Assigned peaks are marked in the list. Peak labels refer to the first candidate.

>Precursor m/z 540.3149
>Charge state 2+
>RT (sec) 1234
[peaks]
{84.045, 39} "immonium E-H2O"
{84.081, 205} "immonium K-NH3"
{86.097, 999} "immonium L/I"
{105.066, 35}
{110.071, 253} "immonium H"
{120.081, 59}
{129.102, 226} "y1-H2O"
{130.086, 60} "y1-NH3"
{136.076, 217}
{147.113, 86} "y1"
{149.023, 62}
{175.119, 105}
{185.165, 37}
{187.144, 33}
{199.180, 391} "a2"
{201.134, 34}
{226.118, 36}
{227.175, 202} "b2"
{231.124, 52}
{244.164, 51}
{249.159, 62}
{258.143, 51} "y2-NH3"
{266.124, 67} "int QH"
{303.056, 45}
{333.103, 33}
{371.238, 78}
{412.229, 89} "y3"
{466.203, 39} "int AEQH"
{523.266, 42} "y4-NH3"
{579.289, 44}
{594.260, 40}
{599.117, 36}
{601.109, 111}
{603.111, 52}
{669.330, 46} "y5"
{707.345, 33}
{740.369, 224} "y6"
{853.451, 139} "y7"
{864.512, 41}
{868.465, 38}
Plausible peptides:
1. LLIAEQHQK	0.99
Formula: C48H82N14O14
Calculated mass: 1078.6135 Da
Mass error: +1.6 ppm
Share of listed intensity explained: 70%
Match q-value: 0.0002
Protein: PHB domain-containing protein (A0A5K4F2M4)
Organism: Schistosoma mansoni
Observed mass: 1078.615 Da
Order not fixed by the main ion series: E5-Q6, H7-Q8

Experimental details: The sample was obtained from Schistosoma mansoni. Experimental condition: material: male posterior third (back end); time: adult, 45 days after mouse infection; sex: male. The proteins had been digested by trypsin.